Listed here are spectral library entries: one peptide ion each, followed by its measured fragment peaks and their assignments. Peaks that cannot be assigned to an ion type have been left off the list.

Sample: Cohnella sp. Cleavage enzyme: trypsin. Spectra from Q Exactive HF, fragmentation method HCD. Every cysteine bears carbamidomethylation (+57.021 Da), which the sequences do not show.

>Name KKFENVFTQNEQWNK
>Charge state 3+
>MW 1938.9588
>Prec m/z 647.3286
|| Peak m/z || rel. int. || label ||
|| 101.072 || 18 || Imm-Q ||
|| 102.055 || 15 || Imm-E ||
|| 120.081 || 63 || Imm-F ||
|| 129.102 || 100 || b2^2+ ||
|| 130.086 || 19 || y1-17 ||
|| 147.113 || 48 || y1 ||
|| 159.092 || 10 || Imm-W ||
|| 249.123 || 12 || int FT ||
|| 261.156 || 27 || y2 ||
|| 373.710 || 15 || b6^2+ ||
|| 447.239 || 35 || y3 ||
|| 533.305 || 11 || b4 ||
|| 558.257 || 17 || y4-17 ||
|| 629.336 || 22 || b5-18 ||
|| 638.814 || 19 || y10-17^2+ ||
|| 641.657 || 20 || p-17^3+ ||
|| 704.338 || 21 || y5 ||
|| 746.418 || 29 || b6 ||
|| 818.372 || 46 || y6 ||
|| 893.494 || 18 || b7 ||
|| 929.408 || 23 || y7-17 ||
|| 946.438 || 29 || y7 ||
|| 994.527 || 15 || b8 ||
|| 1030.462 || 11 || y8-17 ||
|| 1047.482 || 47 || y8 ||
ID confidence: confident